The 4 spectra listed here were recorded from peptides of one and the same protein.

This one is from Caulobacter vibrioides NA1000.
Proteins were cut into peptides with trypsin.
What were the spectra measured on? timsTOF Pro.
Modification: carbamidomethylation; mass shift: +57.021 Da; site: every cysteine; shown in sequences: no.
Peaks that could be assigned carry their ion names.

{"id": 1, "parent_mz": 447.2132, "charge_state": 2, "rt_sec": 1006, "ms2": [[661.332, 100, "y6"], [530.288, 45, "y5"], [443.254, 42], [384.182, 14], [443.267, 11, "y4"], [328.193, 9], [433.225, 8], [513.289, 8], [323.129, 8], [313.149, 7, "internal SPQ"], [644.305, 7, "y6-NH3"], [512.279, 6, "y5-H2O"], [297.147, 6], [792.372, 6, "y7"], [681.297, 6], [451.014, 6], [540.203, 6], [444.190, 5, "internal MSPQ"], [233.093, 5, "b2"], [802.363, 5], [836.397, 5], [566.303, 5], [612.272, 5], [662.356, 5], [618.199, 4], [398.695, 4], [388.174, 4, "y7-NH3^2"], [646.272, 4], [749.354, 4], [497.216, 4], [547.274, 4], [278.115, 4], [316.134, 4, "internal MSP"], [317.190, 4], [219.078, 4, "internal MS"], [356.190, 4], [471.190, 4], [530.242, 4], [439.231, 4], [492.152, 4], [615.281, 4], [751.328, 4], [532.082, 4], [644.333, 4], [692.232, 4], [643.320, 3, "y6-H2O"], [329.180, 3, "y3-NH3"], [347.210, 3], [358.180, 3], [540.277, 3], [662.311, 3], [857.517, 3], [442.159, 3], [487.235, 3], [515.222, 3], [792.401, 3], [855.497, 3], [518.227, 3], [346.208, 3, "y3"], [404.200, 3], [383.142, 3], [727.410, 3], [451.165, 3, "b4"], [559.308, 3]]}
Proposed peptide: TMMSPQAK
Confidence in the match: 0.99

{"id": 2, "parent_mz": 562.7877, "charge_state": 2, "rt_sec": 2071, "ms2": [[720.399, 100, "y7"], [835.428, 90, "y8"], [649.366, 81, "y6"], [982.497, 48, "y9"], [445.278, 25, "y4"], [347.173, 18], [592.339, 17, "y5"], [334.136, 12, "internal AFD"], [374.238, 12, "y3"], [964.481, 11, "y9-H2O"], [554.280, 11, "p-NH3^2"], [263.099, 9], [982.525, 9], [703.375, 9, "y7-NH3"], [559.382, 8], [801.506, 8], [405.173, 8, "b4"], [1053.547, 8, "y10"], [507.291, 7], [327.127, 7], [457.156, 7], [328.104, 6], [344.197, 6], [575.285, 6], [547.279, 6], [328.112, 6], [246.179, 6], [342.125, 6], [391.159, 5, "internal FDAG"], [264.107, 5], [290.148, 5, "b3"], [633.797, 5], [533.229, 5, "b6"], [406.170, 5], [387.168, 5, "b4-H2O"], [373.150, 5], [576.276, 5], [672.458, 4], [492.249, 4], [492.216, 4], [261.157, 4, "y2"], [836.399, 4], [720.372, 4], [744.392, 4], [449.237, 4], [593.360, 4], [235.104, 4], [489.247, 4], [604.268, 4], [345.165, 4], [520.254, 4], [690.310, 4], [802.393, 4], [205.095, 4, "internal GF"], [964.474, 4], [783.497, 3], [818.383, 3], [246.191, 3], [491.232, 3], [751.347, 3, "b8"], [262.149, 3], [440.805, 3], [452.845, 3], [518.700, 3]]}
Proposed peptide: AAFDAGFALNK
Confidence in the match: 0.99

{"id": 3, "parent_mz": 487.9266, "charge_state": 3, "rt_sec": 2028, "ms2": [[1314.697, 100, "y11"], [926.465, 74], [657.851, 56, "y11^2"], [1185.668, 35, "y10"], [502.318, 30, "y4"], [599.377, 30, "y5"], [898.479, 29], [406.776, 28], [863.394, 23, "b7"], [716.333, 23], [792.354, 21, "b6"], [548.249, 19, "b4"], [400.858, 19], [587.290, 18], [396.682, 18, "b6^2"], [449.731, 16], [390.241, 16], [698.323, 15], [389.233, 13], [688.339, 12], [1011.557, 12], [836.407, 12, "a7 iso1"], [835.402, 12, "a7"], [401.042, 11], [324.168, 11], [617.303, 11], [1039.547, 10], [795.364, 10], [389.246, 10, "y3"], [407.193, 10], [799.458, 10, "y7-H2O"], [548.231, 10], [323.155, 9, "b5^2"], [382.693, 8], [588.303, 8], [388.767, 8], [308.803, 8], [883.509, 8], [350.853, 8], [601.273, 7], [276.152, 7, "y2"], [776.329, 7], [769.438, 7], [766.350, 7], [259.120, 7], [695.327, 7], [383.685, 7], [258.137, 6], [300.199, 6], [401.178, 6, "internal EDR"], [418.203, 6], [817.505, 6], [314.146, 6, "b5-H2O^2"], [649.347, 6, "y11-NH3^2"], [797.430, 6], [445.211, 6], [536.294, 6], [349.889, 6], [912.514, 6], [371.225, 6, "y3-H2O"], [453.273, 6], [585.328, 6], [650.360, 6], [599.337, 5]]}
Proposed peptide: FEDRPFAPIIEK
Confidence in the match: 0.99

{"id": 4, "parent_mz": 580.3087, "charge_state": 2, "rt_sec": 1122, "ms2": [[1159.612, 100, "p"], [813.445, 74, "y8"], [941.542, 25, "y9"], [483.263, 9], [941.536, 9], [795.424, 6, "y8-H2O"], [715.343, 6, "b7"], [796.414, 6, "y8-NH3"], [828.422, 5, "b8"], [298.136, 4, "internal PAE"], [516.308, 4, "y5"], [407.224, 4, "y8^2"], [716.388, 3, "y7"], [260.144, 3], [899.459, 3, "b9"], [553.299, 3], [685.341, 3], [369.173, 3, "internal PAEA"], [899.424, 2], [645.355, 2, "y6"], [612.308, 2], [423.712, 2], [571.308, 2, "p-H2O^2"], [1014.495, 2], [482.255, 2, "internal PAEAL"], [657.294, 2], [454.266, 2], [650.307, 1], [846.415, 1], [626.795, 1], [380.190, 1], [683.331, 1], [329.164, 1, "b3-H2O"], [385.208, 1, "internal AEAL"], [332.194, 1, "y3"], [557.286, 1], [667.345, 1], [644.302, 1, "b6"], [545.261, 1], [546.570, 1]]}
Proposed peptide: SMKPAEALANK
Confidence in the match: 0.99

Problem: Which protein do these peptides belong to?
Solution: Multifunctional fatty acid oxidation complex subunit alpha FadJ (CCNA_00074, A0A0H3C4F3).

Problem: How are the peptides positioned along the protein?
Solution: AAFDAGFALNK (90-100), SMKPAEALANK (181-191), TMMSPQAK (288-295), FEDRPFAPIIEK (573-584).

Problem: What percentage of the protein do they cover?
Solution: 42/733 residues (6%).